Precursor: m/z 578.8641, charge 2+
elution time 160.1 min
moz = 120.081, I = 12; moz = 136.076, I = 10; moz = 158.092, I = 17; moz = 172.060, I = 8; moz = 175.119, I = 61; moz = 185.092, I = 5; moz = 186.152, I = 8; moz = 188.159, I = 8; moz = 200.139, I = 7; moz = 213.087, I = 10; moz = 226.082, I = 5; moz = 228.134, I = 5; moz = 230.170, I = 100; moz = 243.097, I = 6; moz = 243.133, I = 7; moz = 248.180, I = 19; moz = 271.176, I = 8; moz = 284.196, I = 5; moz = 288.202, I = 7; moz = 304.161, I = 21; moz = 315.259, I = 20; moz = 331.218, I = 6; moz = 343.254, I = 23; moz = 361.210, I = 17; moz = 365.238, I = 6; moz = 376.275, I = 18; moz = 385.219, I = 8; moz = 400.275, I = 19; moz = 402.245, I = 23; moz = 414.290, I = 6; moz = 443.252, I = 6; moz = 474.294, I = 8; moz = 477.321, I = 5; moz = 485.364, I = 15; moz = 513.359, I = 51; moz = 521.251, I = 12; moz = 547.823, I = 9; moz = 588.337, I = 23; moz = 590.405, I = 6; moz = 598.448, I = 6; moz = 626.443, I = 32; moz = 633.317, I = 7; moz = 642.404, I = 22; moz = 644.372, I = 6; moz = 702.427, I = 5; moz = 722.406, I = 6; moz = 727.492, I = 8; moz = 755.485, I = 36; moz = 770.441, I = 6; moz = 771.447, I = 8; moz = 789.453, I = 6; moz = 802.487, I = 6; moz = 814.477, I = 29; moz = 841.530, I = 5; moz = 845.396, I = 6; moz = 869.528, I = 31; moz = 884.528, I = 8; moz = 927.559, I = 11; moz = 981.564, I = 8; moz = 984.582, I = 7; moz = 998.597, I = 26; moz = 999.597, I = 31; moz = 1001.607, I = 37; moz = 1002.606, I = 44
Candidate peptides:
1. (tmt)-LGLLENLR, 0.99
Mods: a TMT 6/10/11-plex tag on the N-terminus
Elemental formula: C49[13C]4H94N13[15N]O14
Explained intensity: 50%
Cleavages seen: 7 of 7
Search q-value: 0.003
Protein match: Unconventional myosin-Ic (MYO1C, O00159)
Taxon: Homo sapiens
Observed mass: 1155.714 Da
Cleavage: one end was not made by the enzyme
Residues the ladder does not order: none
Interpreted peaks: [(158.092, "y1-NH3"), (175.119, "y1"), (230.170, "intact tag"), (271.176, "y2-NH3"), (284.196, "internal GLL"), (288.202, "y2"), (315.259, "a1"), (343.254, "b1"), (385.219, "y3-NH3"), (400.275, "b2"), (402.245, "y3"), (485.364, "a3"), (513.359, "b3"), (598.448, "a4"), (626.443, "b4"), (644.372, "y5"), (727.492, "a5"), (755.485, "b5"), (814.477, "y7"), (841.530, "a6"), (869.528, "b6")]

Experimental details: organism=Homo sapiens. The sample: material: lung tissue; clinical group: never-smoker lung adenocarcinoma without EGFR or ALK alteration; extract: tryptic peptides, high-pH reversed-phase fraction, global proteome; fraction: 22. Digested with trypsin. Spectra from Q Exactive, fragmentation method HCD.